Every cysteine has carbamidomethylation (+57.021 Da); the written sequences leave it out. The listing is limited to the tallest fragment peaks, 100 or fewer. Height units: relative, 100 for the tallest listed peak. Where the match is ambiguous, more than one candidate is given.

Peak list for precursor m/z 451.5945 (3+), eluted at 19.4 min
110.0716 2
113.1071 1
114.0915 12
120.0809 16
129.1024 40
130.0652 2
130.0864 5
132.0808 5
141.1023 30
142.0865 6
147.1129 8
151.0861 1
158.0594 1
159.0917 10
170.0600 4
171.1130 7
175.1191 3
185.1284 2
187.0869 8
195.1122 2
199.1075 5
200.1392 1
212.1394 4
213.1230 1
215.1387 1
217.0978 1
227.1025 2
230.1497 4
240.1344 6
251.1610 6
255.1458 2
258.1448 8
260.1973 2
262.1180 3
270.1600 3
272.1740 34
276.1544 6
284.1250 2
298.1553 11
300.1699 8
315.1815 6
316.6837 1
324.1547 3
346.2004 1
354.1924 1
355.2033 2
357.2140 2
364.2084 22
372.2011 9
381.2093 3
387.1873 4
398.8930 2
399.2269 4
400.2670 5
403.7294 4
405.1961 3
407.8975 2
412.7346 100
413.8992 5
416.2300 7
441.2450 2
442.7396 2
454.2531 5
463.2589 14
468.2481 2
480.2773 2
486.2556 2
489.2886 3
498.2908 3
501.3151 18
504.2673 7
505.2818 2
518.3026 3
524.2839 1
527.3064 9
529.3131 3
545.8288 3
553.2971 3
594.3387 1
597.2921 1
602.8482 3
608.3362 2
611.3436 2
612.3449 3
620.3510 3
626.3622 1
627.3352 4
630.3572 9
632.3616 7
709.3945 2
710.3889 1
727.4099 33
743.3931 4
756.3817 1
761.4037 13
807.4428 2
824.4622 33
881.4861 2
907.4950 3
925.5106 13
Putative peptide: LWKTPPETKPR
Match confidence: 99%
Also possible: -
Modified residues: none; Calculated monoisotopic mass: 1351.7612 Da; Error: +0.3 ppm; Explained intensity: 58%; Cleavages seen: 10 of 10; Measured neutral mass: 1351.762 Da; Order not shown by the fragments: none
Ion assignments: 159.0917 imm(W), 171.1130 internal TP-CO, 175.1191 y1, 195.1122 internal PP, 199.1075 internal TP, 212.1394 internal KT-H2O, 227.1025 internal PE, 230.1497 internal KT, 251.1610 y4^2, 255.1458 y2-NH3, 272.1740 y2, 300.1699 b2, 315.1815 internal WK, 324.1547 internal PPE, 355.2033 y6-H2O^2, 364.2084 y6^2, 400.2670 y3, 403.7294 y7-H2O^2, 412.7346 y7^2, 413.8992 y10^3, 416.2300 internal WKT, 454.2531 y8-H2O^2, 463.2589 y8^2, 468.2481 b8-H2O^2, 501.3151 y4, 518.3026 y9-H2O^2, 527.3064 y9^2, 529.3131 b4, 553.2971 internal PPETK, 611.3436 y10-H2O^2, 612.3449 y5-H2O, 620.3510 y10^2, 626.3622 b5, 630.3572 y5, 709.3945 y6-H2O, 710.3889 y6-NH3, 727.4099 y6, 807.4428 y7-NH3, 824.4622 y7, 907.4950 y8-H2O, 925.5106 y8

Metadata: The sample: run type: standard. Fragmentation type: HCD. No biological sample was used; the peptides were synthesised.